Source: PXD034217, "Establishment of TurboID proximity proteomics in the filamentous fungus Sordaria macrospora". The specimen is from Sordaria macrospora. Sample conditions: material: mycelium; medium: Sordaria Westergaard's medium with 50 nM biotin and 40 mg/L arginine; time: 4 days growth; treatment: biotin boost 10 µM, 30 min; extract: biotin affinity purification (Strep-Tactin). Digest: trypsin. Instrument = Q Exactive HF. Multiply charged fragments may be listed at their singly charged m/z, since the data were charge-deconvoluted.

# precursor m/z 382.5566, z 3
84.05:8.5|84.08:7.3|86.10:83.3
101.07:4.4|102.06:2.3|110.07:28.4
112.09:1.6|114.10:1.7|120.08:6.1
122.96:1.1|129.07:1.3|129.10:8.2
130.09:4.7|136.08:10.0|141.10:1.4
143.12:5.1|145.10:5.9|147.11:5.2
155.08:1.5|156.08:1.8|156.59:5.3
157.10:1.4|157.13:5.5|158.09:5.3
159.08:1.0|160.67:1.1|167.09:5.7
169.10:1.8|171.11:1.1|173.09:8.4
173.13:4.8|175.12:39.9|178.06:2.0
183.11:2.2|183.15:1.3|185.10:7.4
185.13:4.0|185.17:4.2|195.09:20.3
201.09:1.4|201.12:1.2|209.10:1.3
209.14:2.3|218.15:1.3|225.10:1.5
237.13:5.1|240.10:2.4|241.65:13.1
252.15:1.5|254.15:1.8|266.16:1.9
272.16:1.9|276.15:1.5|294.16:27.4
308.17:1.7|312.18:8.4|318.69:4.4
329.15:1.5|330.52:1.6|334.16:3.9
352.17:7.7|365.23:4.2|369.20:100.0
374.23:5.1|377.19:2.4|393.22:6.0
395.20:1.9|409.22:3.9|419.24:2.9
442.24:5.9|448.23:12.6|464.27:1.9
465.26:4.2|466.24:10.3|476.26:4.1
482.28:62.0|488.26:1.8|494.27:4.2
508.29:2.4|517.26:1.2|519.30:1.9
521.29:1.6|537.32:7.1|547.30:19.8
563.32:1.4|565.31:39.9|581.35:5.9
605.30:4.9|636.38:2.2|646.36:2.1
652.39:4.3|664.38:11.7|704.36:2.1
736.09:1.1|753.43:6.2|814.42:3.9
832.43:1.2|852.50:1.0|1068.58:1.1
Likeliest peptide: VGHVTAVIGHR - 99%
Modified residues: none | Elemental formula: C50H84N18O13 | Precursor error: +1.3 ppm | Bonds covered: 9 of 10 | Source protein: Uncharacterized protein (SMACR_03236, A0A8S9A1E8) | Protein positions: 127-137 | Residues the ladder does not order: V1-G2
Assignments: 86.10 imm L/I, 110.07 imm H, 112.09 imm R-NH3, 129.10 a2, 143.12 int AV-CO, 145.10 int TA-CO, 155.08 int TA-H2O, 156.59 y2²⁺, 157.10 b2, 158.09 y1-NH3, 167.09 int GH-CO, 171.11 int AV, 173.09 int TA, 173.13 int VT-CO, 175.12 y1, 183.11 int VT-H2O, 185.10 y3²⁺, 195.09 int GH, 201.12 int VT, 209.14 int HV-CO, 237.13 int HV, 241.65 y4²⁺, 254.15 int VTA-H2O, 266.16 a3, 272.16 int VTA, 276.15 b3-H2O, 294.16 b3, 308.17 int IGH, 312.18 y2, 352.17 y3-NH3, 365.23 a4, 369.20 y3, 393.22 b4, 395.20 int GHVT, 409.22 int HVTA, 464.27 y4-H2O, 465.26 y4-NH3, 476.26 b5-H2O, 482.28 y4, 494.27 b5, 537.32 a6, 547.30 b6-H2O, 565.31 b6, 581.35 y5, 646.36 b7-H2O, 652.39 y6, 664.38 b7, 753.43 y7, 852.50 y8